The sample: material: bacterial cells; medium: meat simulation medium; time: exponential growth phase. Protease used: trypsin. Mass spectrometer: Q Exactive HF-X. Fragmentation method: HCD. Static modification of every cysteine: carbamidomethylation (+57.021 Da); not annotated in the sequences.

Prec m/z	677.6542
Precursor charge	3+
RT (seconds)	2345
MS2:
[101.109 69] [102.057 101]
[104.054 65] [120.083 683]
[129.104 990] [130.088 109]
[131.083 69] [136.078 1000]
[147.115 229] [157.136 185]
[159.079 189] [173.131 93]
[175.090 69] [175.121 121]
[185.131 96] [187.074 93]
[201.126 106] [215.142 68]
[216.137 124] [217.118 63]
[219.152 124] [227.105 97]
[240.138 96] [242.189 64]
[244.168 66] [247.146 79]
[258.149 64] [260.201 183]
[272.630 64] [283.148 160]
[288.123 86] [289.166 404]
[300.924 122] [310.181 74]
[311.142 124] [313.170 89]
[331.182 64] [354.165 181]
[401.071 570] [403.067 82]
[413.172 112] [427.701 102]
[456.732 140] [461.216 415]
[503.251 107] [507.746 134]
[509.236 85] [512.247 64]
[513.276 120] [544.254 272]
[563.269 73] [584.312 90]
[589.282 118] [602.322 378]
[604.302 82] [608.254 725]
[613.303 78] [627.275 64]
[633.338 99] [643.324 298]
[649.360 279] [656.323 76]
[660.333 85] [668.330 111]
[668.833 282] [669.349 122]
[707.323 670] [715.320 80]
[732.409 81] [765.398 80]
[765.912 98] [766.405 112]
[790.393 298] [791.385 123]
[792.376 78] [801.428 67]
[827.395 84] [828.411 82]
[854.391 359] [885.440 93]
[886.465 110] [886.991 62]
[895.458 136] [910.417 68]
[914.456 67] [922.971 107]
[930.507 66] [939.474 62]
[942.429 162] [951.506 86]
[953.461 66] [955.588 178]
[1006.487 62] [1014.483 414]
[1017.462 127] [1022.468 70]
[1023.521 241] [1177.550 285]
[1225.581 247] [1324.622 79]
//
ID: TGESKVPEGEYFVM[Oxidation]GDNR, secure, 99%
Modifications: oxidation on M14
Elemental formula: C86H131N23O32S
Calculated monoisotopic mass: 2029.9051 Da
Precursor error: +17.5 ppm
Explained intensity: 55%
Backbone bonds with an ion: 13 of 17
Protein match: Signal peptidase I (lepB, A0AAW9JVG0)
Protein positions: 165-182
Precursor neutral mass: 2029.941 Da
Residues whose order the peaks leave open: T1-G2, S4-K5, P7-E8, G15-D16
Labelled peaks: 136.08: Y immonium, 608.25: y5+, 120.08: F immonium, 707.32: y6+, 461.22: y4+, 1014.48: b10+, 289.17: y2+, 602.32: b6+, 854.39: y7+, 643.32: y6-CH4SO+, 790.39: y7-CH4SO+, 1177.55: b11+, 544.25: y5-CH4SO+, 159.08: b2+, 354.17: y6++, 283.15: YF-CO internal, 507.75: b10++, 1017.46: y8+, 216.14: SK internal, 219.15: FV-CO internal, 311.14: YF internal, 175.12: y1+, 589.28: b11++, 413.17: PEGE internal, 503.25: b5+, 427.70: y7++, 102.06: E immonium, 227.11: PE internal, 187.07: GE internal, 885.44: b9+, 584.31: b6-H2O+, 288.12: b3+, 509.24: y8++, 828.41: b8+, 715.32: y12++, 1324.62: b12+, 247.15: FV internal, 656.32: p-CH4SO+++, 131.08: a2+, 101.11: K immonium, 953.46: y8-CH4SO+, 104.05: M immonium